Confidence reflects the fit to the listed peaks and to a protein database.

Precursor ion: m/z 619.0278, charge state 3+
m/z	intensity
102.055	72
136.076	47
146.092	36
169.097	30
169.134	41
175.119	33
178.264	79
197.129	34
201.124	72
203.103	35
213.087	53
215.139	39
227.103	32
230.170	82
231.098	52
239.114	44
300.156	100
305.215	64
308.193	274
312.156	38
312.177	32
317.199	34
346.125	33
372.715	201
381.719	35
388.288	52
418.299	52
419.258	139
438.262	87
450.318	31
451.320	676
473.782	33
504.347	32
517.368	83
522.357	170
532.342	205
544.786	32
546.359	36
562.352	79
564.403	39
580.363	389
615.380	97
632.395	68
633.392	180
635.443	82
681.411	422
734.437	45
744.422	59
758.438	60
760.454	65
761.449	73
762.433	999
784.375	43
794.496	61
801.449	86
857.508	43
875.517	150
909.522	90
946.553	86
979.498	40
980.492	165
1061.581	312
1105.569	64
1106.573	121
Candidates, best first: {"(tmtpro)-NITEIADLTQ(deam)K(tmtpro)": "confident, 99%"}
Modified residues: a TMTpro tag on the N-terminus, deamidation on Q10 and a TMTpro tag on K11 | Calculated mass: 1854.0595 Da | Intensity explained: 63% | Backbone bonds with an ion: 10 of 10 | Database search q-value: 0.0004 | Source protein: Troponin I, cardiac muscle (Tnni3, P48787) | Precursor neutral mass: 1854.062 Da | Stretches of unproven order: none
Interpreted peaks:
451.32,y1
580.36,y2
681.41,y3
794.50,y4
909.52,y5
419.26,b1
532.34,b2
633.39,b3
762.43,b4
875.52,b5
946.55,b6
1061.58,b7
562.35,y2-H2O
615.38,b3-H2O
744.42,b4-H2O
857.51,b5-H2O
504.35,a2
734.44,a4
197.13,internal IT-H2O
203.10,internal TE-CO
213.09,internal TE-H2O
215.14,internal IT
231.10,internal TE
300.16,internal IAD
102.06,imm(E)
305.22,tag ion

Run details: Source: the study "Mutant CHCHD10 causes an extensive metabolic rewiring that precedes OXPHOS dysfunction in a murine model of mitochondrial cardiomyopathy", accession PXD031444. organism=Mus musculus. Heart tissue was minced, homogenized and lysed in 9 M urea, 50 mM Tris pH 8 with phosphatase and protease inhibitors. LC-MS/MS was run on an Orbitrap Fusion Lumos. The sample: material: heart. The digest was prepared with trypsin. The peptide ions were fragmented by HCD; the mass spectrometer was Orbitrap Fusion Lumos.